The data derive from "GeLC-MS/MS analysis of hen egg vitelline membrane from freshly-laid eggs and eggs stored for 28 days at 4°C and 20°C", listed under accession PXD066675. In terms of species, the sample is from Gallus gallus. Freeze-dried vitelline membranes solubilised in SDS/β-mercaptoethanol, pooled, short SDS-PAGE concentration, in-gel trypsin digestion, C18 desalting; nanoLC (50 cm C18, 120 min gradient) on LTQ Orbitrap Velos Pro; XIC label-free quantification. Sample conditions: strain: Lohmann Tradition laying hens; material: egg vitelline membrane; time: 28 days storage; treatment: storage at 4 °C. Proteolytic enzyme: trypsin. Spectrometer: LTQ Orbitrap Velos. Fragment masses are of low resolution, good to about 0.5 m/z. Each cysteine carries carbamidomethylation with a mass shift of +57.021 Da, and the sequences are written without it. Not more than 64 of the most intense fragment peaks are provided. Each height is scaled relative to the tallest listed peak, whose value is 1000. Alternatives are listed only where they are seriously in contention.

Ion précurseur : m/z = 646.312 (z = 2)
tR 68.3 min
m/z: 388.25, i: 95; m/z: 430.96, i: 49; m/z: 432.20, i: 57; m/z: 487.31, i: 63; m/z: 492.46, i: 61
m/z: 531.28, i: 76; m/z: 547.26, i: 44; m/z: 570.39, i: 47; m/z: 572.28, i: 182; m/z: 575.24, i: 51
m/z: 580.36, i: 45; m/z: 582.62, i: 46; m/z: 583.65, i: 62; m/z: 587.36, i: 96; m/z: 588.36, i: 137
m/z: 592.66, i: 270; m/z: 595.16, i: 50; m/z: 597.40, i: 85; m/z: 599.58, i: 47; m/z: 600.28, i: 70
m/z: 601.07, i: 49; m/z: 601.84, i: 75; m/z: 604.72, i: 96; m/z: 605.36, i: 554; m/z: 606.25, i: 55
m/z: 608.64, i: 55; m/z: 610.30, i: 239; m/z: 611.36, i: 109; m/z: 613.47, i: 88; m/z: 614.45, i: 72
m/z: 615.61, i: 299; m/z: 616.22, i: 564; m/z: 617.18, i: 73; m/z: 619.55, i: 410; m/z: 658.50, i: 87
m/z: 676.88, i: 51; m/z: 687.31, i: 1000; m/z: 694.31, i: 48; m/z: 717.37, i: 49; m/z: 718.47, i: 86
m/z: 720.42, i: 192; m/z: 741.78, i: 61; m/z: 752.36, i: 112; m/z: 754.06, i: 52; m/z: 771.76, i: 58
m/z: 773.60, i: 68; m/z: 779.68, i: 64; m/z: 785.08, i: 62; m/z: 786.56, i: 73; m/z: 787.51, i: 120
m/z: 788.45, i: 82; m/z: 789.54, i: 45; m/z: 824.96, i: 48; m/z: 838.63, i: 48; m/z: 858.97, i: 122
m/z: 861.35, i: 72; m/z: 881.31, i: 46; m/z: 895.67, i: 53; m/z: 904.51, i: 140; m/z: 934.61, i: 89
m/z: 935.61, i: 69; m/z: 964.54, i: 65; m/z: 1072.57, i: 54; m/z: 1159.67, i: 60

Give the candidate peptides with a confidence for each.
#1 TLINYDPSPASN | very strong

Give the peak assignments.
y4 (388.25) | y6 (572.28) | b5-H2O (587.36) | b5-NH3 (588.36) | b5 (605.36) | b5 isotope (606.25) | y7 (687.31) | b6 (720.42) | b8 (904.51) | y9 (964.54) | b10 (1072.57) | b11 (1159.67)

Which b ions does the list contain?
b5, b6, b8, b10 and b11.

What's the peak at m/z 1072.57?
The ion b10 gives the peak at m/z 1072.57; it corresponds to the first 10 residues (TLINYDPSPA), charge 1+.

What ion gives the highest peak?
The peak at m/z 687.31 comes from y7, that is, the last 7 residues (DPSPASN), charge 1+.

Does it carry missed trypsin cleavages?
No site was missed.